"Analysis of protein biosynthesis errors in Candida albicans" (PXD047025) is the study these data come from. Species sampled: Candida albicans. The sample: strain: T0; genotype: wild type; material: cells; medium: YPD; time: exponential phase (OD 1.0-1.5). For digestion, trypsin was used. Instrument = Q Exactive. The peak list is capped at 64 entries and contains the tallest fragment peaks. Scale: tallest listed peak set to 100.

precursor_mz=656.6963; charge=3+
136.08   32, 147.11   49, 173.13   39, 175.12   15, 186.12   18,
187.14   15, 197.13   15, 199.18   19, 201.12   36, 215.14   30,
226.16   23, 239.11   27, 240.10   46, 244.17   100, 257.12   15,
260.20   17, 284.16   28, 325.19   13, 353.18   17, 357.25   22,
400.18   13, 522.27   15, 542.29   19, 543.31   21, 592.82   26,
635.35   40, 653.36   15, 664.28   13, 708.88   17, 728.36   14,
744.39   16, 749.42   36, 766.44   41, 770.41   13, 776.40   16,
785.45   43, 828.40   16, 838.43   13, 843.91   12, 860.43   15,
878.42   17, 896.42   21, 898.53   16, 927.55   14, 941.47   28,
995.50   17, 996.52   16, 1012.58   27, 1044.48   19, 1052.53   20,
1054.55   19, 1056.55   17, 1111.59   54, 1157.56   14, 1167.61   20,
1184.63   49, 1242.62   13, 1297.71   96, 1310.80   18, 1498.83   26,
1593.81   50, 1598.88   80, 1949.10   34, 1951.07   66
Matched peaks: y1 +K 147.11, y2 +P 244.17, y3 +L 357.25, y5 +AD 543.31, y7 +NK 785.45, y8 +L 898.53, y9 +N 1012.58, y10 +D(cam) 1184.63, y10(2+) 592.82, y11 +I 1297.71, y13(2+) +SI 749.42, y14 +T 1598.88, b2 +QQ 257.12, y2-H2O 226.16, y10-NH3 1167.61, b2-H2O 239.11, b2-NH3 240.10, b3-NH3 353.18, b6-H2O 653.36, b7-H2O 766.44, b9-H2O 1052.53, b14-H2O 1593.81, internal-SI-CO 173.13, internal-IT-CO 187.14, internal-IT-H2O 197.13, internal-SI 201.12, internal-IT 215.14, internal-ID(cam)N 400.18
Suggested sequence: QQITSIID(cam)NLNKADLPK (high)
Chemical formula: C85H146N24O29 | Theoretical neutral mass: 1967.0688 Da | Explained intensity: 57% | Cleavages seen: 12 of 16 | Protein's organism: Candida albicans